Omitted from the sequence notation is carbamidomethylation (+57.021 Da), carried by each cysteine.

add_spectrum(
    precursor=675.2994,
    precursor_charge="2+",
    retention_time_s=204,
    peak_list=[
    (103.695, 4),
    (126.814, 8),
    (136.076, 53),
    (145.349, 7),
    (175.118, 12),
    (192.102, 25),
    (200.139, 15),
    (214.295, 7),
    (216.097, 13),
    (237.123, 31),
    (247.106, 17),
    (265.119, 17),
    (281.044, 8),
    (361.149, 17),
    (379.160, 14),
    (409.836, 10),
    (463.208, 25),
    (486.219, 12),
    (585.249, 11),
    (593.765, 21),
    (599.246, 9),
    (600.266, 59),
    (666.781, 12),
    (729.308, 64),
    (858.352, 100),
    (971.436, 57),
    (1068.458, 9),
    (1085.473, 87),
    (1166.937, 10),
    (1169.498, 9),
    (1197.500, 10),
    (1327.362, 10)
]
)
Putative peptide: YTNLEEHCQR (99%)
Molecular formula: C55H84N18O20S
Monoisotopic mass: 1348.5830 Da
Precursor mass error: +0.9 ppm
Bonds covered: 8 of 9
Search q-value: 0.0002
Order taken from the database: C8-Q9
Interpreted peaks: {"136.076": "Y immonium", "175.118": "y1", "216.097": "internal TN", "237.123": "a2", "247.106": "b2-H2O", "265.119": "b2", "361.149": "b3-H2O", "379.160": "b3", "463.208": "y3", "486.219": "y7++", "585.249": "y9-NH3++", "593.765": "y9++", "600.266": "y4", "666.781": "precursor-NH3++", "729.308": "y5", "858.352": "y6", "971.436": "y7", "1068.458": "y8-NH3", "1085.473": "y8", "1169.498": "y9-NH3"}

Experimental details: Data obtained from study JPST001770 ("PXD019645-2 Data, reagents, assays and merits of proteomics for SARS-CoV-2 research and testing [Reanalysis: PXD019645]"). Digest: trypsin. Spectra were acquired on Orbitrap Fusion Lumos.